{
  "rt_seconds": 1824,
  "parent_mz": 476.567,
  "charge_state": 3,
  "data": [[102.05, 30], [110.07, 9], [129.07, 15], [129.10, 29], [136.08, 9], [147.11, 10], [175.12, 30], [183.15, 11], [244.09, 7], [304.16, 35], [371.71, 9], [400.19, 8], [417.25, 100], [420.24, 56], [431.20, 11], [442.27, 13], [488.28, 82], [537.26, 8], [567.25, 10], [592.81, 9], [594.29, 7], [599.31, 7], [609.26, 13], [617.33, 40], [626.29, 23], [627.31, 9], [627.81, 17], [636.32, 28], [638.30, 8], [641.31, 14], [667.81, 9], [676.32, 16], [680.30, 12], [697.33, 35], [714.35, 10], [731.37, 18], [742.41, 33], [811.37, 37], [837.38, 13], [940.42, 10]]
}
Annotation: 102.05 = E immonium | 129.07 = a1 | 175.12 = y1 | 244.09 = b2 | 304.16 = y2 | 400.19 = b3 | 417.25 = y3 | 488.28 = y4 | 592.81 = y10²⁺ | 599.31 = y5-H2O | 609.26 = b5-NH3 | 617.33 = y5 | 626.29 = b5 | 627.81 = y11-NH3²⁺ | 636.32 = y11²⁺ | 680.30 = b6-NH3 | 697.33 = b6 | 714.35 = y6-NH3 | 731.37 = y6 | 811.37 = b7 | 940.42 = b8
Best hit: (ac)-NSRPEANEALER - confident
Mods: acetylation on the N-terminus; Theoretical neutral mass: 1426.6801 Da; Explained intensity: 66%; Bonds covered: 10 of 11; Neutral mass: 1426.679 Da; Order not fixed by the main ion series: P4-E5

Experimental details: This one is from Homo sapiens. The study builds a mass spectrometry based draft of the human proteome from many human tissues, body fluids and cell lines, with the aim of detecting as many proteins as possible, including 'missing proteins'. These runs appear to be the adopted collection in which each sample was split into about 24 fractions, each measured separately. Digestion was done with trypsin. Fragmentation type: HCD.